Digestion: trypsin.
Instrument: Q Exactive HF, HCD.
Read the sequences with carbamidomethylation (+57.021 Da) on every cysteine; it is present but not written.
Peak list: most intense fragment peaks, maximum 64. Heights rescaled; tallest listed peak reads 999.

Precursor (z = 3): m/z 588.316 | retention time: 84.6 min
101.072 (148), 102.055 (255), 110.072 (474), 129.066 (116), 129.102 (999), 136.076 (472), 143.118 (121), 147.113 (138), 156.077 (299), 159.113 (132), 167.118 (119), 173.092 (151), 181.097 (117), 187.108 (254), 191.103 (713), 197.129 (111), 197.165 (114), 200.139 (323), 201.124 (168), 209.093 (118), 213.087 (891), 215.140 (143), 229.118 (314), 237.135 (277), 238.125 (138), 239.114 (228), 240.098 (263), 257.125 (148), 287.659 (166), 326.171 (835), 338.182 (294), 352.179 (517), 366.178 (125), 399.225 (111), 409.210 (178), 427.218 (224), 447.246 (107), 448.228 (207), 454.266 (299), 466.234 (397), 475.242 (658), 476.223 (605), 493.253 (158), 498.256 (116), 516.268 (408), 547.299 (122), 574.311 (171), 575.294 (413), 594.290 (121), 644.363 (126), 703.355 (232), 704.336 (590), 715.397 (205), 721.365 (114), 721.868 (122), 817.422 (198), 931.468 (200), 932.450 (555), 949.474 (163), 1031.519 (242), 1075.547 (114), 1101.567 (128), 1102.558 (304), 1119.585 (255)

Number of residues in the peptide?
16 amino acid residues.

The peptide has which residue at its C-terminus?
Alanine, symbol A.

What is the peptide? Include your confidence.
{"QQVHVELDVAKPDLTA": "confident, 99%"}

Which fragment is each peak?
a1	101.072
Imm-E	102.055
Imm-H	110.072
y2-H2O	173.092
y2	191.103
internal-LT-H2O	197.129
internal-AK	200.139
internal-VE-CO	201.124
internal-PD	213.087
internal-LT	215.140
internal-VE	229.118
internal-VH	237.135
b4-H2O^2	238.125
b2-H2O	239.114
b2-NH3	240.098
b2	257.125
b5-H2O^2	287.659
internal-PDL	326.171
b3-H2O	338.182
b6-H2O^2	352.179
internal-HVE	366.178
y8-NH3^2	399.225
internal-PDLT	427.218
internal-KPDL	454.266
b8-H2O^2	466.234
b8^2	475.242
b4-NH3	476.223
b4	493.253
y5-H2O	498.256
y5	516.268
b5-H2O	574.311
b5-NH3	575.294
y6	644.363
b6-H2O	703.355
b6-NH3	704.336
y7	715.397
b6	721.365
b13-NH3^2	721.868
b7-NH3	817.422
b8-H2O	931.468
b8-NH3	932.450
b8	949.474
b9-NH3	1031.519
b10-H2O	1101.567
b10-NH3	1102.558
b10	1119.585

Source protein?
Glial fibrillary acidic protein (GFAP, P14136), residues 218 to 233.

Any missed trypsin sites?
Zero.

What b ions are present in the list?
b2, b4, b6, b8 and b10.